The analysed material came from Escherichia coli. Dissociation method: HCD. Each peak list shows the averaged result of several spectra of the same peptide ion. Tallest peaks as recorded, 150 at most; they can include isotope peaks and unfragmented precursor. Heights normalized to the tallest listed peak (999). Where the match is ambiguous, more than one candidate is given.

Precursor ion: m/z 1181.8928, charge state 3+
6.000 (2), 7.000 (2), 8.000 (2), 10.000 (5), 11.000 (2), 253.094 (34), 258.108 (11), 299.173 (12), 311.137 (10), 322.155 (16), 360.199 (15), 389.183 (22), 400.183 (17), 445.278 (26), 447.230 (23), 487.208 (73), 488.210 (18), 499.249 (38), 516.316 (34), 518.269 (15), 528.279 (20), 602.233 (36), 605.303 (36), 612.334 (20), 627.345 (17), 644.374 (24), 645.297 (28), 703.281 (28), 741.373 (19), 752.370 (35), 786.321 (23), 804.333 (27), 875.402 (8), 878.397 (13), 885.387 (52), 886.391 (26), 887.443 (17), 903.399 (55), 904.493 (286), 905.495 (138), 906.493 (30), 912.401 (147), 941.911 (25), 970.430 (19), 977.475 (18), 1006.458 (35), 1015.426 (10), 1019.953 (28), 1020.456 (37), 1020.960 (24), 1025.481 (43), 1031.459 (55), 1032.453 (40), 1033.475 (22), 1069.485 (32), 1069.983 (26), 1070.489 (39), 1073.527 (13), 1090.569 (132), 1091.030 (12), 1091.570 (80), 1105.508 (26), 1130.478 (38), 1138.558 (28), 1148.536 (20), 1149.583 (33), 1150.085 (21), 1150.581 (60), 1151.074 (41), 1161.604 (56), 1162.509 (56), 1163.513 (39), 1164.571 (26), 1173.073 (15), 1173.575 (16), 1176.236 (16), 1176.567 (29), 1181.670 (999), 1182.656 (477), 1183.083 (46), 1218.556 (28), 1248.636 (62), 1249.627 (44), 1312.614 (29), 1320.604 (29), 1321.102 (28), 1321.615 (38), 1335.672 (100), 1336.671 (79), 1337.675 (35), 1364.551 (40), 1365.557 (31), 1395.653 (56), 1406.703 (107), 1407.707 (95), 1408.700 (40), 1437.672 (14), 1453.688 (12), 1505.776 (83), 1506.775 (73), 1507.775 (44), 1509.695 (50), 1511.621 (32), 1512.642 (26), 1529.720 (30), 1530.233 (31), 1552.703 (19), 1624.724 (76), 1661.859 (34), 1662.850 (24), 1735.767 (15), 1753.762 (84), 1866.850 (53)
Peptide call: YWHDTTVQMSDFKNEGVVASSAWPYQANALK
Probability: 99%
Theoretical neutral mass: 3542.6565 Da; Cleavages seen: 22 of 30; Species: Escherichia coli; Order not fixed by the main ion series: Y1-H3, S10-D11, K13-N14, P24-Y25, N28-K31
Peak identities:
internal HD	253.094
internal NAL	299.173
a2	322.155
internal PYQ	389.183
internal NEGV	400.183
y4	445.278
b3	487.208
b3 iso1	488.210
y5	516.316
b4	602.233
y6-NH3	627.345
y6	644.374
internal PYQANA	645.297
b5	703.281
b6-H2O	786.321
b6	804.333
a7	875.402
b7-H2O	885.387
b7-H2O iso1	886.391
b7	903.399
y8	904.493
y8 iso1	905.495
y8 iso2	906.493
b15^2+	941.911
b16^2+	970.430
b17^2+	1019.953
b17^2+ iso1	1020.456
b17^2+ iso2	1020.960
b8	1031.459
b8 iso1	1032.453
b18^2+	1069.485
b18^2+ iso1	1069.983
b18^2+ iso2	1070.489
y9-NH3	1073.527
y9	1090.569
y9 iso1	1091.570
b20^2+	1148.536
y10	1161.604
b9	1162.509
b9 iso1	1163.513
p-NH3^3+	1176.236
p-NH3^3+ iso1	1176.567
b22-H2O^2+	1218.556
y11	1248.636
y11 iso1	1249.627
y24-NH3^2+	1312.614
b23^2+	1320.604
b23^2+ iso1	1321.102
b23^2+ iso2	1321.615
y12	1335.672
y12 iso1	1336.671
y12 iso2	1337.675
b11	1364.551
b11 iso1	1365.557
y13	1406.703
y13 iso1	1407.707
y13 iso2	1408.700
y14	1505.776
y14 iso1	1506.775
y14 iso2	1507.775
b12	1511.621
b12 iso1	1512.642
y16	1661.859
y16 iso1	1662.850
b14-H2O	1735.767
b14	1753.762